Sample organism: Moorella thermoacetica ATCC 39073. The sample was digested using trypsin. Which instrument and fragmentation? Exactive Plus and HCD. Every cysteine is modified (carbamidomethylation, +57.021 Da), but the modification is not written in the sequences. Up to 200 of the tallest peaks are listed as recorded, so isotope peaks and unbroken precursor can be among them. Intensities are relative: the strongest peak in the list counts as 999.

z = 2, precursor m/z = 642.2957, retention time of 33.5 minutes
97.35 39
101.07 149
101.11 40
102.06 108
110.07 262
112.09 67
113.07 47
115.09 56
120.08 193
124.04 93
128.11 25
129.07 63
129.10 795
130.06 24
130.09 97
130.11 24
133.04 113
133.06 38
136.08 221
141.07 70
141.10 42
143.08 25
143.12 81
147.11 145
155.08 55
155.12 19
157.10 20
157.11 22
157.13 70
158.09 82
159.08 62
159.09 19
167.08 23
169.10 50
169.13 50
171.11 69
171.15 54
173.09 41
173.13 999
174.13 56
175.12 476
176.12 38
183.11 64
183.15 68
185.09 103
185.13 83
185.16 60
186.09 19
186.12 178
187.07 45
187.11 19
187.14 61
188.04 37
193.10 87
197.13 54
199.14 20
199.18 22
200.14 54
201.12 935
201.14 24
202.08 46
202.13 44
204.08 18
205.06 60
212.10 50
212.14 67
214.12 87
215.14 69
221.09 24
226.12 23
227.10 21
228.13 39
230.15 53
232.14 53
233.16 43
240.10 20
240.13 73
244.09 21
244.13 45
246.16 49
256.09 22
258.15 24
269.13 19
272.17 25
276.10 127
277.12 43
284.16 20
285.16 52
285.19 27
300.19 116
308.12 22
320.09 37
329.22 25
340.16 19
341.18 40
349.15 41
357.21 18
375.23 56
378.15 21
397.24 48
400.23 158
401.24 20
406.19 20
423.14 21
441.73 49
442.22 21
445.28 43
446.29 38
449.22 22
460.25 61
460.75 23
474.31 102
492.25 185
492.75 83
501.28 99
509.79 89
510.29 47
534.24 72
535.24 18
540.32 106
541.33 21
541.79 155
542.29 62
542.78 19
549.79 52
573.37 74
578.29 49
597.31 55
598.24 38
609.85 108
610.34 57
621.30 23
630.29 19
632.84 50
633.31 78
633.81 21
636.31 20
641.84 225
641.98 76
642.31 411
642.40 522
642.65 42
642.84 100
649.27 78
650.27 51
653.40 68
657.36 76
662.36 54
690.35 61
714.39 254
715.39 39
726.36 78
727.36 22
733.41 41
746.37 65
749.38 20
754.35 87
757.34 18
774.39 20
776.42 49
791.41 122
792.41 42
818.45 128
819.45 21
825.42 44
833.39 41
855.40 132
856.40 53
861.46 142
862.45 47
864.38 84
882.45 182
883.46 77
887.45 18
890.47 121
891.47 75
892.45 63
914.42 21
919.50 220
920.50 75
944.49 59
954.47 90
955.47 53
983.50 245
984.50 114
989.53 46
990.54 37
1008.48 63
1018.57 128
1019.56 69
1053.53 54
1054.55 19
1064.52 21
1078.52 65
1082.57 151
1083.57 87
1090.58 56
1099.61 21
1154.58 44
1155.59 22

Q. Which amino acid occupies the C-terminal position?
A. Arginine, R.

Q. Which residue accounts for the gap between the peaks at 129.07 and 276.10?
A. The spacing comes out at 147.03. That corresponds to methionine (M) with oxidation, residue mass 147.04.

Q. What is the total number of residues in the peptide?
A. The peptide has 13 residues.

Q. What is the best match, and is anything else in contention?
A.
#1 AGM[Oxidation]M[Oxidation]FGGVTPGAR [very high]

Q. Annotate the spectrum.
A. y1+ (175.12), y8+ (714.39), Imm-F (120.08), y4+ (400.23), a2+ (101.07), y9+ (861.46), b3+ (276.10), y5+ (501.28), y1-NH3+ (158.09), y7+ (657.36), Imm-R-NH3 (112.09), y10+ (1008.48), b2+ (129.07), b3-CH4SO+ (212.10), y2+ (246.16), y8+ M+1 (715.39), y1+ M+1 (176.12), y1-H2O+ (157.11), b4+ (423.14)
Probably mixed in: TVVTGVEM[Oxidation]FRK (2+, m/z 641.84): y1+ (147.11), b2+ (201.12), b3+ (300.19), b4+ (401.24), y5+ (726.36), y7+ (882.45), y8+ (983.50), y9+ (1082.57)